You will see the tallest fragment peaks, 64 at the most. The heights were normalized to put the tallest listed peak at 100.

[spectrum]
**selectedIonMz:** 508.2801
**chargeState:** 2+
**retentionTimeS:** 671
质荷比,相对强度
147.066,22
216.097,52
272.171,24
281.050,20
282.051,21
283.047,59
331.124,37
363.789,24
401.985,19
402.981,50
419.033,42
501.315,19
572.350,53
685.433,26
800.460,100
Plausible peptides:
1) SQDLATKPR (high)
PTMs: none; Error: -0.2 ppm; Intensity explained: 55%; Backbone bonds with an ion: 5 of 8; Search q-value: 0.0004; Protein match: GTPase ObgE/CgtA (obgE, P42641); Residues: 270-278; Precursor neutral mass: 1014.546 Da; Cleavage: one end was not made by the enzyme
Annotation:
mz,ion
272.171,y2
501.315,y4
572.350,y5
685.433,y6
800.460,y7
216.097,b2
331.124,b3

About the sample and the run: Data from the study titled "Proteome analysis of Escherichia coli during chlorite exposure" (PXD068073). Species of origin: Escherichia coli. Cleaved with trypsin. Measured on Orbitrap Astral.